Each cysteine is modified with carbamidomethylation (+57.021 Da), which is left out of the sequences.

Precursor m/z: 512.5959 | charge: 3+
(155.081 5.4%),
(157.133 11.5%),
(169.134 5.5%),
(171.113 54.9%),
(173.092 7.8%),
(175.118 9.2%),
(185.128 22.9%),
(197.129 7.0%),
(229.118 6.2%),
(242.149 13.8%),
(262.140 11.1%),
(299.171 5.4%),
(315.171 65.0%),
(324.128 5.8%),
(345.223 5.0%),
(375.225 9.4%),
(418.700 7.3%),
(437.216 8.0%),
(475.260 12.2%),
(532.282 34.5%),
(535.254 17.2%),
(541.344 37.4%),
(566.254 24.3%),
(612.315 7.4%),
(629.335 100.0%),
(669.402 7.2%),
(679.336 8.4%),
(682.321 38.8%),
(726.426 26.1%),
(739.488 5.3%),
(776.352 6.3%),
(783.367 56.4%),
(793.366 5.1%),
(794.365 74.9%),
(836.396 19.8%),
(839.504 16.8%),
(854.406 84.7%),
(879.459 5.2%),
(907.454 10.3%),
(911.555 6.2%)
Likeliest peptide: HGELELDIPGAQTR
Confidence in the match: 0.99
Molecular formula: C65H106N20O23; Measured neutral mass: 1534.766 Da; Order taken from the database: H1-E3, A11-T13
Labelled peaks:
* 629.34 = y6
* 794.37 = b7
* 315.17 = y6(2+)
* 532.28 = y5
* 566.25 = b5
* 475.26 = y4
* 907.45 = b8
* 175.12 = y1
* 679.34 = b6
* 437.22 = b4
* 776.35 = b7-18
* 229.12 = int(LD)
* 324.13 = b3
* 155.08 = int(PG)
* 879.46 = a8
Further peaks fit a co-eluting peptide: GLATFCLDK, 2+, precursor 512.76. Ions: b2 171.11, b3 242.15, y2 262.14, y3 375.23, y4 535.25, y5 682.32, y6 783.37, y7 854.41

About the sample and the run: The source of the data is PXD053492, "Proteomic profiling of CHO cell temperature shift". Sample source (organism): Cricetulus griseus. The sample: strain: CHO-K1 (monoclonal antibody producing); material: cells; medium: SFM-II; treatment: temperature shift to 31 °C. Digestion was done with trypsin. Fragmentation was carried out by HCD, with Orbitrap Eclipse as the instrument.